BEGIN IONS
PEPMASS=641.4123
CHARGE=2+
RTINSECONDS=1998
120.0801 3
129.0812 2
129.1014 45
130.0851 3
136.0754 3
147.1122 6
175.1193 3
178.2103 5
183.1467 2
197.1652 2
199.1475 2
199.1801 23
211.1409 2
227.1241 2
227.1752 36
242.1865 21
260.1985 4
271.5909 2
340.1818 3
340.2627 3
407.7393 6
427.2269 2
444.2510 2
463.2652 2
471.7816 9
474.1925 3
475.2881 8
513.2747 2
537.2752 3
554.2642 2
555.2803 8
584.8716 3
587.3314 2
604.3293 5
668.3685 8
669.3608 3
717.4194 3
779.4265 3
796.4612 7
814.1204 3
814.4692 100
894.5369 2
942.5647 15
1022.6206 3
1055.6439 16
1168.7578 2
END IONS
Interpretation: LILKPIESQLK
Certainty: low, 50%
Other contenders: LLLKPIESQLK - low, 50%
The I/L forms fit the peaks equally well.
Identified fragments under the best match:
- 147.1122: y1
- 260.1985: y2
- 475.2881: y4
- 604.3293: y5
- 717.4194: y6
- 814.4692: y7
- 407.7393: y7^2
- 942.5647: y8
- 471.7816: y8^2
- 1055.6439: y9
- 584.8716: y10^2
- 227.1752: b2
- 340.2627: b3
- 1022.6206: b9
- 129.1014: y1-18
- 130.0851: y1-17
- 242.1865: y2-18
- 796.4612: y7-18
- 463.2652: y8-17^2
- 199.1801: a2
- 555.2803: int PIESQ

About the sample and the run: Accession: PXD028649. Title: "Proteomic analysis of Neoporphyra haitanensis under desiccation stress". The sample was sourced from Pyropia haitanensis. The sample: material: thalli; treatment: desiccation to 5% relative water content. The sample was digested using trypsin. Fragmentation by HCD; spectra measured on Orbitrap Fusion Lumos.